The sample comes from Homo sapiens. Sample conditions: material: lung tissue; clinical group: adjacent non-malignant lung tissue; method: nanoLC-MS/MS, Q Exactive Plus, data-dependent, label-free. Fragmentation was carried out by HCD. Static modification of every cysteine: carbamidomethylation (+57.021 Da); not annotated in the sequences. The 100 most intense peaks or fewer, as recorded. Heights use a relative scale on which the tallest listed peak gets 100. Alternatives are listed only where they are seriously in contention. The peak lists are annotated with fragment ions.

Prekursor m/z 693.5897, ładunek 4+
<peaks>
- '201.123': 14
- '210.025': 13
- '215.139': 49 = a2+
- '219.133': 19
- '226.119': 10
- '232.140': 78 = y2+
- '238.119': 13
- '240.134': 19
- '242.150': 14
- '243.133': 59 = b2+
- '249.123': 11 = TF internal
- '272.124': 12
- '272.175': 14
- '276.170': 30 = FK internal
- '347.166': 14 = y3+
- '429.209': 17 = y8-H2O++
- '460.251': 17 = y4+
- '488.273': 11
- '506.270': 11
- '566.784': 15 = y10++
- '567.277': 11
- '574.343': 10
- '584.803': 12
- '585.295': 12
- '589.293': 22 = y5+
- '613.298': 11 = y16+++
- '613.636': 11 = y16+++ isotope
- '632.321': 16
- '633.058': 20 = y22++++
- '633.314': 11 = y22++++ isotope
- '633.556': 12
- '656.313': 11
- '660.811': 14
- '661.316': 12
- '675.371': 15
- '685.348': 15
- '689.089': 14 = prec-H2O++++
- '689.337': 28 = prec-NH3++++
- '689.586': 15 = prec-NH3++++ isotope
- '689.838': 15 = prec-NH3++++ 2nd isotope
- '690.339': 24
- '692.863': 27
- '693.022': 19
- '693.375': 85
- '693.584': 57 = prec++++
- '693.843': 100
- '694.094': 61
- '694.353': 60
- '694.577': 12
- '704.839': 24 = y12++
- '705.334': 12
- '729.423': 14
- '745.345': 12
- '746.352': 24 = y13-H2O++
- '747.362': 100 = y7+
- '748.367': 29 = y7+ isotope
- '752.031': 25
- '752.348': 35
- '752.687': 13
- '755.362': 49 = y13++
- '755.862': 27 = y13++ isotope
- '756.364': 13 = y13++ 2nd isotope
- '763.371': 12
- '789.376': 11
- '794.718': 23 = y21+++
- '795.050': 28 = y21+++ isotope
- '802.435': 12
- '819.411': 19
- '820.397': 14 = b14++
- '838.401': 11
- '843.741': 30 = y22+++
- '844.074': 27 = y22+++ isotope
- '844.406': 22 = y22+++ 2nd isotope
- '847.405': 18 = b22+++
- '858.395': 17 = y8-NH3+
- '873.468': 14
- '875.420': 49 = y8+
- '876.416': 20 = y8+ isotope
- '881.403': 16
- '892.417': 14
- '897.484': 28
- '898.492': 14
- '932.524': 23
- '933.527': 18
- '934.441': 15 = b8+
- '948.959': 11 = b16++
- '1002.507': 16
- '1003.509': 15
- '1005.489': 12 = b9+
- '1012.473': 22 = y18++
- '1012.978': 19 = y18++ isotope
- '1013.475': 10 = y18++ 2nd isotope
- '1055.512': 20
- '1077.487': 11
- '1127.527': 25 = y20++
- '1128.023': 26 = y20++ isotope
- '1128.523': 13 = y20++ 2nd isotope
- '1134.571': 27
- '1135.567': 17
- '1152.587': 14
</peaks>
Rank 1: IEFKTEADAEKTFEEKQGTEIDGR
Posterior probability: 99%
Next best: none in contention
Modifications: none; Molecular formula: C119H187N31O45; Precursor error: -0.0 ppm; Organism: Homo sapiens; Observed mass: 2770.330 Da